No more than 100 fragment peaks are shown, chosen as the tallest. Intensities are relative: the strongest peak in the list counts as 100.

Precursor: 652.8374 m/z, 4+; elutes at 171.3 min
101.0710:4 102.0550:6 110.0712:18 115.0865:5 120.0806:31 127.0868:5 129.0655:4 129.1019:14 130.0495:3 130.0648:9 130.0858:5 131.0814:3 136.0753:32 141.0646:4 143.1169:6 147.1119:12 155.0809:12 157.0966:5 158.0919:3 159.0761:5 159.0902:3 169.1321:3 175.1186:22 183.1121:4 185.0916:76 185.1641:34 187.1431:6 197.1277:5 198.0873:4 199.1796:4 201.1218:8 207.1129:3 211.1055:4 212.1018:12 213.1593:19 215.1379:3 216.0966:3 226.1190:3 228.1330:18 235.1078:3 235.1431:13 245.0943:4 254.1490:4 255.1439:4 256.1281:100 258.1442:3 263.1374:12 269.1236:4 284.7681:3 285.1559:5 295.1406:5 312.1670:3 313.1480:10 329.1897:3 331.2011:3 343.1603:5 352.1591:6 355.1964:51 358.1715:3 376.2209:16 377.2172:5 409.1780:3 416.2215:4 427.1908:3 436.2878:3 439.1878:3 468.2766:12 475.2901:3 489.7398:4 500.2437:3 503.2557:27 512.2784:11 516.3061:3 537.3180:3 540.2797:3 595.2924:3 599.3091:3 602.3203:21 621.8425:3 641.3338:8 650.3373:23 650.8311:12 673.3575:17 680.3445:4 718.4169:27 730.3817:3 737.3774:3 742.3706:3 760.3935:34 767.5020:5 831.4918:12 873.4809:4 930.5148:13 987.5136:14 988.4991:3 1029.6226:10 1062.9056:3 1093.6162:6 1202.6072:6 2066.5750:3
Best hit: [Acetyl]-AAAVLSGPSAGSAAGVPGGTGGLSAVSSGPR
Conf.: confident
Modifications: acetylation on the N-terminus; Chemical formula: C109H182N34O40; Calculated mass: 2607.3253 Da; Explained intensity: 61%; Observed mass: 2607.320 Da; Residues whose order the peaks leave open: A1-A2, S6-V16, G18-T20, G29-P30
Peaks accounted for: internal AG-CO (101.0710), internal GP-CO (127.0868), internal AG (129.0655), internal SA-CO (131.0814), internal SA-H2O (141.0646), internal GP (155.0809), a2 (157.0966), y1-NH3 (158.0919), internal SA (159.0761), internal VP-CO (169.1321), y1 (175.1186), internal LS-H2O (183.1121), b2 (185.0916), internal VL-CO (185.1641), internal VP (197.1277), internal SAG-H2O (198.0873), internal LS (201.1218), internal PGG (212.1018), internal VL (213.1593), internal SAG (216.0966), a3 (228.1330), internal GVP (254.1490), y2-NH3 (255.1439), b3 (256.1281), internal LSG (258.1442), y3-NH3 (312.1670), internal GPSA (313.1480), y3 (329.1897), b4 (355.1964), y4 (416.2215), internal PGGTGG (427.1908), b5 (468.2766), y5 (503.2557), y6 (602.3203), y15-H2O(2+) (641.3338), y15(2+) (650.3373), y7 (673.3575), y8-H2O (742.3706), y8 (760.3935), y9 (873.4809), y10 (930.5148), y11 (987.5136), y14 (1202.6072)

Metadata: Derived from Homo sapiens. Sample conditions: strain: HUVEC (primary human umbilical vein endothelial cells); material: endothelial cells; treatment: interleukin 1-beta; extract: nuclear protein fraction; method: label-free DDA, Q Exactive. Peptides were generated by digestion with trypsin. Fragmentation | HCD.